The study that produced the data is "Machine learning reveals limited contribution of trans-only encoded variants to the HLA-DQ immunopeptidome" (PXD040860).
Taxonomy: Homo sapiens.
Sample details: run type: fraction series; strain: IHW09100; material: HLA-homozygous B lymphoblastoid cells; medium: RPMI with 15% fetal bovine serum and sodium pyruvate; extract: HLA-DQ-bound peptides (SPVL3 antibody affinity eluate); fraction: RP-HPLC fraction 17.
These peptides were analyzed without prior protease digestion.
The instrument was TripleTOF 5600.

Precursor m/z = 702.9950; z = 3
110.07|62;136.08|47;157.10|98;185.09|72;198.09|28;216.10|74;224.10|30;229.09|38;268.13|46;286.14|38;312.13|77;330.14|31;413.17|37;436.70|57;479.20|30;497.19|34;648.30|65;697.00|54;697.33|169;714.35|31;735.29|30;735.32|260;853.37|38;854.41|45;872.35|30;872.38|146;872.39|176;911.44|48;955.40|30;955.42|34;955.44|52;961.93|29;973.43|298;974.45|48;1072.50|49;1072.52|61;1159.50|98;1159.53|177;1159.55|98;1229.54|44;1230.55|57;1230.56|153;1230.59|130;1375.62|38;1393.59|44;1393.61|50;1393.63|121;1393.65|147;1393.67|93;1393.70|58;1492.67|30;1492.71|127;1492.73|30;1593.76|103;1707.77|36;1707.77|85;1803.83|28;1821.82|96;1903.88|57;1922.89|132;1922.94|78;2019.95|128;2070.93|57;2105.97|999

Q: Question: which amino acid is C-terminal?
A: That is glutamate (E).

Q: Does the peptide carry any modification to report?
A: No, nothing to report.

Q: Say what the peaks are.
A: 110.07 -> immonium H, 136.08 -> immonium Y, 157.10 -> a2, 185.09 -> b2, 198.09 -> internal TN-H2O, 216.10 -> internal TN, 229.09 -> internal NN, 268.13 -> b3-H2O, 286.14 -> b3, 436.70 -> y7 2+, 497.19 -> b5-NH3, 648.30 -> y5, 697.00 -> parent-H2O 3+, 697.33 -> y12 2+, 714.35 -> b7, 735.32 -> y6, 854.41 -> y15 2+, 872.39 -> y7, 911.44 -> y16 2+, 955.42 -> y8-H2O, 961.93 -> y17 2+, 973.43 -> y8, 1072.50 -> y9, 1159.53 -> y10, 1230.56 -> y11, 1375.62 -> y12-H2O, 1393.63 -> y12, 1492.71 -> y13, 1593.76 -> y14, 1707.77 -> y15, 1803.83 -> y16-H2O, 1821.82 -> y16, 1922.89 -> y17, 2019.95 -> y18

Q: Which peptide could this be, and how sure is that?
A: SPTNNTVYASVTHSNRETE
Certainty: confident
Other possibilities: none

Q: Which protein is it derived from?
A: SLAM family member 6 (SLAMF6, Q96DU3), residues 278 to 296.